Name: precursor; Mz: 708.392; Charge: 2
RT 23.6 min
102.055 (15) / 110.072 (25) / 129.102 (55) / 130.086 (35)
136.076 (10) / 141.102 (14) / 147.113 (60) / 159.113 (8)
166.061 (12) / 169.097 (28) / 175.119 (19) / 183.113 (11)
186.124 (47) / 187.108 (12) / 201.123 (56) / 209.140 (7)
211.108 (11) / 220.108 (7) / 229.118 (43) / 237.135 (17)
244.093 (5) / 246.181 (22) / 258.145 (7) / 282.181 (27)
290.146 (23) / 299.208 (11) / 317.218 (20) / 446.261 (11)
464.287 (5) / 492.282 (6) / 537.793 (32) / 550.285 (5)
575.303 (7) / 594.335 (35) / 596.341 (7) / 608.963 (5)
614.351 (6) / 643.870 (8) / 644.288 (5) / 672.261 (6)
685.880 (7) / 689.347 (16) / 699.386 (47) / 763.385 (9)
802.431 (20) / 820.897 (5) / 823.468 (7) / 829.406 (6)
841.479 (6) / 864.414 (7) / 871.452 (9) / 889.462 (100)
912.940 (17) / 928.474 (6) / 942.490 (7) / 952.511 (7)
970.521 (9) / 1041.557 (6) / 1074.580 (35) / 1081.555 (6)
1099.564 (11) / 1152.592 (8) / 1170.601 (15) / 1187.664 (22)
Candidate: EVLK[Carbamidomethyl]SLNEEAVK (90%)
Modified residues: carbamidomethylation on K4; Molecular formula: C61H106N16O22; Bond coverage: 11 of 11; Protein: Alpha-2-macroglobulin (A2M, P01023); Organism: Homo sapiens; Measured neutral mass: 1414.769 Da; Order not fixed by the main ion series: none
Fragment ions:
mz,ion
147.113,y1
246.181,y2
317.218,y3
446.261,y4
575.303,y5
689.347,y6
802.431,y7
889.462,y8
1074.580,y9
537.793,y9++
1187.664,y10
594.335,y10++
643.870,y11++
229.118,b2
614.351,b5
841.479,b7
970.521,b8
1099.564,b9
550.285,b9++
1170.601,b10
129.102,y1-H2O
130.086,y1-NH3
299.208,y3-H2O
871.452,y8-H2O
211.108,b2-H2O
596.341,b5-H2O
823.468,b7-H2O
952.511,b8-H2O
1081.555,b9-H2O
1152.592,b10-H2O
102.055,a1
201.123,a2
699.386,precursor-H2O++
244.093,int(NE)

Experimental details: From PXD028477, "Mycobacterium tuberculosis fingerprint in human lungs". Species listed for the study: Homo sapiens and Mycobacterium tuberculosis H37Rv. Conditions of this sample: material: exhaled breath condensate; extract: total protein, trypsin digest. Cleaved with trypsin. The peptides were measured on Q Exactive HF-X.